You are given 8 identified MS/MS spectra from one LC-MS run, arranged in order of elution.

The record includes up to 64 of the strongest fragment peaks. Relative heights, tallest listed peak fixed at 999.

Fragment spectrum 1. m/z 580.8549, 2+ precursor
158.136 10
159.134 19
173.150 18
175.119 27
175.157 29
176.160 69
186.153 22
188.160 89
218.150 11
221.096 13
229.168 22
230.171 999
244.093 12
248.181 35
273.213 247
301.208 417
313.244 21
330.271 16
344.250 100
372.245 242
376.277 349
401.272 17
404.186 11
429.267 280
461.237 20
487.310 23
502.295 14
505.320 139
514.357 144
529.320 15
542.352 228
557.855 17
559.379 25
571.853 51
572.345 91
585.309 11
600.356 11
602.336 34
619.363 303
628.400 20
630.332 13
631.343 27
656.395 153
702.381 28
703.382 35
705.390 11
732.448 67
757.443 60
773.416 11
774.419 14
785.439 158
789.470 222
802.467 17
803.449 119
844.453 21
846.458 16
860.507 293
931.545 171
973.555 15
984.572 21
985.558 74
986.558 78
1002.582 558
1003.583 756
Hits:
1) [+229.1629]-AAGINEK[+229.1629] [99%]
Peak labels:
158.136 10 unknown
159.134 19 unknown
173.150 18 unknown
175.119 27 unknown
175.157 29 unknown
176.160 69 unknown
186.153 22 unknown
188.160 89 unknown
218.150 11 unknown
221.096 13 unknown
229.168 22 unknown
230.171 999 intact tag
244.093 12 int(NE)
248.181 35 unknown
273.213 247 a1
301.208 417 b1
313.244 21 unknown
330.271 16 unknown
344.250 100 a2
372.245 242 b2
376.277 349 y1
401.272 17 a3
404.186 11 unknown
429.267 280 b3
461.237 20 unknown
487.310 23 y2-H2O
502.295 14 unknown
505.320 139 y2
514.357 144 a4
529.320 15 unknown
542.352 228 b4
557.855 17 unknown
559.379 25 unknown
571.853 51 p-H2O 2+
572.345 91 p-NH3 2+
585.309 11 unknown
600.356 11 unknown
602.336 34 y3-NH3
619.363 303 y3
628.400 20 a5
630.332 13 unknown
631.343 27 unknown
656.395 153 b5
702.381 28 unknown
703.382 35 unknown
705.390 11 unknown
732.448 67 y4
757.443 60 a6
773.416 11 unknown
774.419 14 unknown
785.439 158 b6
789.470 222 y5
802.467 17 unknown
803.449 119 unknown
844.453 21 unknown
846.458 16 unknown
860.507 293 y6
931.545 171 unknown
973.555 15 unknown
984.572 21 unknown
985.558 74 unknown
986.558 78 unknown
1002.582 558 unknown
1003.583 756 unknown

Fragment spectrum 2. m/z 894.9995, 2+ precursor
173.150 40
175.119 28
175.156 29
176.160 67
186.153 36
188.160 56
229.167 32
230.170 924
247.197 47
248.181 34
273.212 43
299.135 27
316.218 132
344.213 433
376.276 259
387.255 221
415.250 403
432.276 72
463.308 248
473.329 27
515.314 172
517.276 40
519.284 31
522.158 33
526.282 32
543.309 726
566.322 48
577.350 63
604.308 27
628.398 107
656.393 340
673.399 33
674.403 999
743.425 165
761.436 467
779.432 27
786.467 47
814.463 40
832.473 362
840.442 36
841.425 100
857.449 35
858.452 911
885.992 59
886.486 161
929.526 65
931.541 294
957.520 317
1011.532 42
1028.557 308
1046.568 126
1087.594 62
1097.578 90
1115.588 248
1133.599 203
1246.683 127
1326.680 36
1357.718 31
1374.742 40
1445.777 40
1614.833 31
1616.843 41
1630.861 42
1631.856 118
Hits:
1) [+229.1629]-NAQLSDVASPNSK[+229.1629] [99%]
Peak labels:
173.150 40 unknown
175.119 28 unknown
175.156 29 unknown
176.160 67 unknown
186.153 36 unknown
188.160 56 unknown
229.167 32 unknown
230.170 924 intact tag
247.197 47 unknown
248.181 34 unknown
273.212 43 unknown
299.135 27 int(SPN)
316.218 132 a1
344.213 433 b1
376.276 259 y1
387.255 221 a2
415.250 403 b2
432.276 72 unknown
463.308 248 y2
473.329 27 unknown
515.314 172 a3
517.276 40 unknown
519.284 31 unknown
522.158 33 unknown
526.282 32 b3-NH3
543.309 726 b3
566.322 48 unknown
577.350 63 y3
604.308 27 unknown
628.398 107 a4
656.393 340 b4
673.399 33 unknown
674.403 999 y4
743.425 165 b5
761.436 467 y5
779.432 27 unknown
786.467 47 unknown
814.463 40 y6-H2O
832.473 362 y6
840.442 36 b6-H2O
841.425 100 b6-NH3
857.449 35 unknown
858.452 911 b6
885.992 59 p-H2O 2+
886.486 161 p-NH3 2+
929.526 65 a7
931.541 294 y7
957.520 317 b7
1011.532 42 b8-NH3
1028.557 308 b8
1046.568 126 y8
1087.594 62 a9
1097.578 90 b9-H2O
1115.588 248 b9
1133.599 203 y9
1246.683 127 y10
1326.680 36 b11
1357.718 31 y11-NH3
1374.742 40 y11
1445.777 40 y12
1614.833 31 unknown
1616.843 41 unknown
1630.861 42 unknown
1631.856 118 unknown

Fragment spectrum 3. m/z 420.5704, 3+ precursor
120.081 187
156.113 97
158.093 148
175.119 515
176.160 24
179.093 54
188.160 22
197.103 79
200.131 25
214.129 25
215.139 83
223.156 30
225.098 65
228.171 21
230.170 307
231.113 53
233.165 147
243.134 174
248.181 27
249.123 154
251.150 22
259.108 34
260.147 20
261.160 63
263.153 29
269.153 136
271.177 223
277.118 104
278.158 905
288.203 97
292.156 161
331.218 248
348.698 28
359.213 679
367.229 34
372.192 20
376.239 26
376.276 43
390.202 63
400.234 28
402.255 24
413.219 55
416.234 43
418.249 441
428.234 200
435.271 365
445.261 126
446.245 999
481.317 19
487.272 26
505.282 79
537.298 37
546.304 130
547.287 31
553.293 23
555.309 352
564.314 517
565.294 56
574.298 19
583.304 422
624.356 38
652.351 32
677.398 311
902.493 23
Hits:
1) [+229.1629]-ESHLEFLR [99%]
Peak labels:
120.081 187 imm(F)
156.113 97 unknown
158.093 148 y1-NH3
175.119 515 y1
176.160 24 unknown
179.093 54 unknown
188.160 22 unknown
197.103 79 int(SH-CO)
200.131 25 unknown
214.129 25 unknown
215.139 83 int(LE-CO)
223.156 30 int(HL-CO)
225.098 65 int(SH)
228.171 21 unknown
230.170 307 intact tag
231.113 53 unknown
233.165 147 int(FL-CO)
243.134 174 int(LE)
248.181 27 unknown
249.123 154 int(EF-CO)
251.150 22 int(HL)
259.108 34 int(EF-H2O)
260.147 20 unknown
261.160 63 int(FL)
263.153 29 unknown
269.153 136 unknown
271.177 223 y2-NH3
277.118 104 int(EF)
278.158 905 unknown
288.203 97 y2
292.156 161 b3 2+
331.218 248 a1
348.698 28 b4 2+
359.213 679 b1
367.229 34 unknown
372.192 20 int(LEF-H2O)
376.239 26 unknown
376.276 43 unknown
390.202 63 int(LEF)
400.234 28 unknown
402.255 24 unknown
413.219 55 b5 2+
416.234 43 unknown
418.249 441 a2
428.234 200 b2-H2O
435.271 365 y3
445.261 126 unknown
446.245 999 b2
481.317 19 unknown
487.272 26 unknown
505.282 79 unknown
537.298 37 unknown
546.304 130 y4-H2O
547.287 31 y4-NH3
553.293 23 unknown
555.309 352 a3
564.314 517 y4
565.294 56 b3-H2O
574.298 19 unknown
583.304 422 b3
624.356 38 unknown
652.351 32 unknown
677.398 311 y5
902.493 23 unknown

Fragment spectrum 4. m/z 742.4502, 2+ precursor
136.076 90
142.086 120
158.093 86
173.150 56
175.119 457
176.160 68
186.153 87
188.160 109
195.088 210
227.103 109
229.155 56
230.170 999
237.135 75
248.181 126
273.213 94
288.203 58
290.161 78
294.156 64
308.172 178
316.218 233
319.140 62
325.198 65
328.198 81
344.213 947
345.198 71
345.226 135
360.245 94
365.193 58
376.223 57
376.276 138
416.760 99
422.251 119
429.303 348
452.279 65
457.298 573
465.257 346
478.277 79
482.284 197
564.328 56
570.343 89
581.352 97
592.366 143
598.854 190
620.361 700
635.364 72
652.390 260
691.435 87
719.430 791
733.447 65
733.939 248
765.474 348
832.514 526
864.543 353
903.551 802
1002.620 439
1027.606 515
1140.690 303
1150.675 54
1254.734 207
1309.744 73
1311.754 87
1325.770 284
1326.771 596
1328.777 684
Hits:
1) [+229.1629]-NLYVIAVHGIR [99%]
Peak labels:
136.076 90 imm(Y)
142.086 120 unknown
158.093 86 y1-NH3
173.150 56 unknown
175.119 457 y1
176.160 68 unknown
186.153 87 unknown
188.160 109 unknown
195.088 210 int(HG)
227.103 109 unknown
229.155 56 unknown
230.170 999 intact tag
237.135 75 int(VH)
248.181 126 unknown
273.213 94 unknown
288.203 58 y2
290.161 78 unknown
294.156 64 int(VHG)
308.172 178 int(AVH)
316.218 233 a1
319.140 62 unknown
325.198 65 unknown
328.198 81 y3-NH3
344.213 947 b1
345.198 71 unknown
345.226 135 y3
360.245 94 unknown
365.193 58 int(AVHG)
376.223 57 int(LYV)
376.276 138 unknown
416.760 99 unknown
422.251 119 unknown
429.303 348 a2
452.279 65 unknown
457.298 573 b2
465.257 346 y4-NH3
478.277 79 unknown
482.284 197 y4
564.328 56 y5-NH3
570.343 89 b8 2+
581.352 97 y5
592.366 143 a3
598.854 190 b9 2+
620.361 700 b3
635.364 72 y6-NH3
652.390 260 y6
691.435 87 a4
719.430 791 b4
733.447 65 p-H2O 2+
733.939 248 p-NH3 2+
765.474 348 y7
832.514 526 b5
864.543 353 y8
903.551 802 b6
1002.620 439 b7
1027.606 515 y9
1140.690 303 y10
1150.675 54 unknown
1254.734 207 unknown
1309.744 73 unknown
1311.754 87 unknown
1325.770 284 unknown
1326.771 596 unknown
1328.777 684 unknown

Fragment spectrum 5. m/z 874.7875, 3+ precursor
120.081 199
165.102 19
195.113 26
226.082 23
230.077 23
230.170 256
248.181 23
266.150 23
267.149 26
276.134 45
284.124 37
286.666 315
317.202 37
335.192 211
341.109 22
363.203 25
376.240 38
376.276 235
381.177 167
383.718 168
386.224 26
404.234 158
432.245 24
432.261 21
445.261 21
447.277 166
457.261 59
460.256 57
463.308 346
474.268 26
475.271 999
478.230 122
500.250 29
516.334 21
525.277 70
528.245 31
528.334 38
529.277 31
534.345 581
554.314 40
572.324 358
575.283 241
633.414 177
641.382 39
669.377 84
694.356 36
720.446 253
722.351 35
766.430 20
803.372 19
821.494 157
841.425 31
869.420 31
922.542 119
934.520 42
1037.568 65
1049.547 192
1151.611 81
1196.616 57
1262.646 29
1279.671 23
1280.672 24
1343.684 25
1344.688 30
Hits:
1) [+229.1629]-SSAPPPPADFFQNDTTSVASK[+229.1629] [99%]
Peak labels:
120.081 199 imm(F)
165.102 19 unknown
195.113 26 int(PP)
226.082 23 unknown
230.077 23 int(ND)
230.170 256 intact tag
248.181 23 unknown
266.150 23 int(APP)
267.149 26 unknown
276.134 45 int(FQ)
284.124 37 int(PAD)
286.666 315 unknown
317.202 37 b1
335.192 211 unknown
341.109 22 unknown
363.203 25 int(APPP)
376.240 38 a2
376.276 235 y1
381.177 167 int(PPAD)
383.718 168 unknown
386.224 26 b2-H2O
404.234 158 b2
432.245 24 unknown
432.261 21 unknown
445.261 21 unknown
447.277 166 a3
457.261 59 b3-H2O
460.256 57 int(PPPPA)
463.308 346 y2
474.268 26 unknown
475.271 999 b3
478.230 122 int(PPPAD)
500.250 29 unknown
516.334 21 y3-H2O
525.277 70 unknown
528.245 31 int(PPADF)
528.334 38 unknown
529.277 31 unknown
534.345 581 y3
554.314 40 b4-H2O
572.324 358 b4
575.283 241 int(PPPPAD)
633.414 177 y4
641.382 39 a5
669.377 84 b5
694.356 36 unknown
720.446 253 y5
722.351 35 unknown
766.430 20 b6
803.372 19 unknown
821.494 157 y6
841.425 31 unknown
869.420 31 unknown
922.542 119 y7
934.520 42 b8
1037.568 65 y8
1049.547 192 b9
1151.611 81 y9
1196.616 57 b10
1262.646 29 y10-NH3
1279.671 23 y10
1280.672 24 y10 M+1
1343.684 25 b11
1344.688 30 b11 M+1

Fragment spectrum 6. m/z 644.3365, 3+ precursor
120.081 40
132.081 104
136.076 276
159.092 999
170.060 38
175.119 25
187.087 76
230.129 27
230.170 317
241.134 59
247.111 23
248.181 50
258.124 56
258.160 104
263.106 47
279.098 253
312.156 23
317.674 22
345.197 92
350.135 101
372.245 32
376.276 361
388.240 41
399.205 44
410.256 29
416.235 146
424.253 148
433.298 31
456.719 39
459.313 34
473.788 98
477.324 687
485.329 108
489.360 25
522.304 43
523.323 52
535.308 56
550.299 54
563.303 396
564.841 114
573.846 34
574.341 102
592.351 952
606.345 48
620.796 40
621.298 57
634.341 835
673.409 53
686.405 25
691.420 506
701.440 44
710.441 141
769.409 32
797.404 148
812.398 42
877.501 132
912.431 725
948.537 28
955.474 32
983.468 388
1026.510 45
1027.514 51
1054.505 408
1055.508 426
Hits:
1) [+229.1629]-DAFAYDAAWVDTK[+229.1629] [99%]
Peak labels:
120.081 40 imm(F)
132.081 104 unknown
136.076 276 imm(Y)
159.092 999 imm(W)
170.060 38 unknown
175.119 25 unknown
187.087 76 unknown
230.129 27 int(AW-CO)
230.170 317 intact tag
241.134 59 unknown
247.111 23 unknown
248.181 50 unknown
258.124 56 int(AW)
258.160 104 unknown
263.106 47 unknown
279.098 253 int(YD)
312.156 23 unknown
317.674 22 unknown
345.197 92 b1
350.135 101 int(AYD)
372.245 32 unknown
376.276 361 y1
388.240 41 a2
399.205 44 unknown
410.256 29 unknown
416.235 146 b2
424.253 148 unknown
433.298 31 unknown
456.719 39 unknown
459.313 34 y2-H2O
473.788 98 unknown
477.324 687 y2
485.329 108 unknown
489.360 25 unknown
522.304 43 unknown
523.323 52 unknown
535.308 56 a3
550.299 54 unknown
563.303 396 b3
564.841 114 unknown
573.846 34 unknown
574.341 102 y3-H2O
592.351 952 y3
606.345 48 a4
620.796 40 unknown
621.298 57 unknown
634.341 835 b4
673.409 53 y4-H2O
686.405 25 unknown
691.420 506 y4
701.440 44 unknown
710.441 141 unknown
769.409 32 a5
797.404 148 b5
812.398 42 unknown
877.501 132 y5
912.431 725 b6
948.537 28 y6
955.474 32 a7
983.468 388 b7
1026.510 45 a8
1027.514 51 a8 M+1
1054.505 408 b8
1055.508 426 b8 M+1

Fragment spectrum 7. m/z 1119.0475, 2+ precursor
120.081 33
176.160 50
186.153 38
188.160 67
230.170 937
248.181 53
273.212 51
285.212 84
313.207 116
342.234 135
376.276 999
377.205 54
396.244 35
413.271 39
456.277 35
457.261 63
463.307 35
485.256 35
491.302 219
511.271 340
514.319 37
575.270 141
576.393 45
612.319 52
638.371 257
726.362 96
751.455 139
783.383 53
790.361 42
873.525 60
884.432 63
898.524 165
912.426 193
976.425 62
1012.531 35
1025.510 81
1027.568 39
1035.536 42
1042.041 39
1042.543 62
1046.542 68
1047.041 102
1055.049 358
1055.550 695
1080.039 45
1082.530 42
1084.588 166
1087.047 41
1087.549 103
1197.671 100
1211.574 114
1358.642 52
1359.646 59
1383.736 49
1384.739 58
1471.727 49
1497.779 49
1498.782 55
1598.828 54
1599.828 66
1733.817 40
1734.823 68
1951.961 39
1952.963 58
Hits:
1) [+229.1629]-M[+15.9949]M[+15.9949]DTNGELGEFLFDK[+229.1629] [99%]
Peak labels:
120.081 33 imm(F)
176.160 50 unknown
186.153 38 unknown
188.160 67 unknown
230.170 937 intact tag
248.181 53 unknown
273.212 51 unknown
285.212 84 unknown
313.207 116 unknown
342.234 135 unknown
376.276 999 y1
377.205 54 b1
396.244 35 unknown
413.271 39 unknown
456.277 35 unknown
457.261 63 unknown
463.307 35 unknown
485.256 35 unknown
491.302 219 y2
511.271 340 unknown
514.319 37 unknown
575.270 141 b3-CH4SO
576.393 45 unknown
612.319 52 unknown
638.371 257 y3
726.362 96 unknown
751.455 139 y4
783.383 53 unknown
790.361 42 b5-CH4SO
873.525 60 unknown
884.432 63 unknown
898.524 165 y5
912.426 193 unknown
976.425 62 b7-CH4SO
1012.531 35 unknown
1025.510 81 unknown
1027.568 39 y6
1035.536 42 unknown
1042.041 39 unknown
1042.543 62 unknown
1046.542 68 unknown
1047.041 102 unknown
1055.049 358 unknown
1055.550 695 unknown
1080.039 45 unknown
1082.530 42 unknown
1084.588 166 y7
1087.047 41 p-CH4SO 2+
1087.549 103 p-CH4SO 2+ M+1
1197.671 100 y8
1211.574 114 unknown
1358.642 52 unknown
1359.646 59 unknown
1383.736 49 y10
1384.739 58 y10 M+1
1471.727 49 unknown
1497.779 49 y11
1498.782 55 y11 M+1
1598.828 54 y12
1599.828 66 y12 M+1
1733.817 40 unknown
1734.823 68 unknown
1951.961 39 unknown
1952.963 58 unknown

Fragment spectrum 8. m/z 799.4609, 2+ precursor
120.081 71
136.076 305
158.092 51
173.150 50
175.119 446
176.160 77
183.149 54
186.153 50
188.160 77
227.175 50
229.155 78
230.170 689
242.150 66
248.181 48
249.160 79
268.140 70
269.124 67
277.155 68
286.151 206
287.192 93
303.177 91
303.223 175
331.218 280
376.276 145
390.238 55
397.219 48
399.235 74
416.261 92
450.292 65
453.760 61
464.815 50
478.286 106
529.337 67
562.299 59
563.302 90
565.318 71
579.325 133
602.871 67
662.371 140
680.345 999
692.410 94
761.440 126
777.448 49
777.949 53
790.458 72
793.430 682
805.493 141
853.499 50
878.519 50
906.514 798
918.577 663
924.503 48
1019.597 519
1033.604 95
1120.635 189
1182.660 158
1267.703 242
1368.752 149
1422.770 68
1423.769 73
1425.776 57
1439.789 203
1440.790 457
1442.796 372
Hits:
1) [+229.1629]-TFSDILLYIQR [99%]
Peak labels:
120.081 71 imm(F)
136.076 305 imm(Y)
158.092 51 y1-NH3
173.150 50 unknown
175.119 446 y1
176.160 77 unknown
183.149 54 unknown
186.153 50 unknown
188.160 77 unknown
227.175 50 int(IL)
229.155 78 unknown
230.170 689 intact tag
242.150 66 int(IQ)
248.181 48 unknown
249.160 79 int(LY-CO)
268.140 70 unknown
269.124 67 unknown
277.155 68 int(LY)
286.151 206 y2-NH3
287.192 93 unknown
303.177 91 y2
303.223 175 a1
331.218 280 b1
376.276 145 unknown
390.238 55 int(LLY)
397.219 48 unknown
399.235 74 y3-NH3
416.261 92 y3
450.292 65 a2
453.760 61 unknown
464.815 50 unknown
478.286 106 b2
529.337 67 unknown
562.299 59 y4-NH3
563.302 90 unknown
565.318 71 b3
579.325 133 y4
602.871 67 unknown
662.371 140 unknown
680.345 999 b4
692.410 94 y5
761.440 126 unknown
777.448 49 unknown
777.949 53 unknown
790.458 72 p-H2O 2+
793.430 682 b5
805.493 141 y6
853.499 50 unknown
878.519 50 a6
906.514 798 b6
918.577 663 y7
924.503 48 unknown
1019.597 519 b7
1033.604 95 y8
1120.635 189 y9
1182.660 158 b8
1267.703 242 y10
1368.752 149 unknown
1422.770 68 unknown
1423.769 73 unknown
1425.776 57 unknown
1439.789 203 unknown
1440.790 457 unknown
1442.796 372 unknown

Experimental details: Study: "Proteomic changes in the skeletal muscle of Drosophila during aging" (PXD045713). The sample derives from Drosophila melanogaster. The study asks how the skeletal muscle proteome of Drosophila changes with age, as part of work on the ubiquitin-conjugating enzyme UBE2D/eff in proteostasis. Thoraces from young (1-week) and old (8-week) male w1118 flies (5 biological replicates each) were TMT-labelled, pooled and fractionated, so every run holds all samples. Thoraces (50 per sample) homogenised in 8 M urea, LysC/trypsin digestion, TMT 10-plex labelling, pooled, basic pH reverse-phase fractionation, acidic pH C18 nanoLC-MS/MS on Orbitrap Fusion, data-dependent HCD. Experimental condition: run type: fraction series; strain: w1118; material: thorax (skeletal muscle), male; mixed conditions: age 1 week and 8 weeks; fraction: 15. Proteolysis was carried out with trypsin. Acquired on Orbitrap Fusion with HCD.